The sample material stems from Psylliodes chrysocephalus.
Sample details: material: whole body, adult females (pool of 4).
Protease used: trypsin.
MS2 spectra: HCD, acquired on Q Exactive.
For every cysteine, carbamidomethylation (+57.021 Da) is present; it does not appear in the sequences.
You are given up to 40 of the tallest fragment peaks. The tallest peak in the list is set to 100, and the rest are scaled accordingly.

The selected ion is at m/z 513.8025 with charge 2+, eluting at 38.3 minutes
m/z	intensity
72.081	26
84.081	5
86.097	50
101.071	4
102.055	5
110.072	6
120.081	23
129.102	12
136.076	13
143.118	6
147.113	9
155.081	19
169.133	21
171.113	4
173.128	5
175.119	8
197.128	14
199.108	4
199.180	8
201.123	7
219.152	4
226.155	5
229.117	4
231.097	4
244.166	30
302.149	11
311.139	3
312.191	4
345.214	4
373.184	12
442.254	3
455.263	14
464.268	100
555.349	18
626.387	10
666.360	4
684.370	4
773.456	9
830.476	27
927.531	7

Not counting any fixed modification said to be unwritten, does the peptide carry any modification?
No modification to report.

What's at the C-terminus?
K, that is, lysine.

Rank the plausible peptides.
VPGFAPLTPK
Match confidence: 0.99
Close rivals: none

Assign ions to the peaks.
imm V at 72.081, imm K-NH3 at 84.081, imm L/I at 86.097, imm F at 120.081, y1-H2O at 129.102, y1 at 147.113, int PG at 155.081, a2 at 169.133, int TP-CO at 171.113, b2 at 197.128, int TP at 199.108, a3 at 226.155, y2 at 244.166, int PGF at 302.149, int PLT at 312.191, y3 at 345.214, y9-H2O²⁺ at 455.263, y9²⁺ at 464.268, y5 at 555.349, y6 at 626.387, y7 at 773.456, y8 at 830.476, y9 at 927.531

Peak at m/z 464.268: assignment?
m/z 464.268 is identified as y9²⁺, representing the last 9 residues (PGFAPLTPK), charge 2+.

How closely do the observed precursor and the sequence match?
m/z calculated: 513.8028. Resulting error: -0.5 ppm.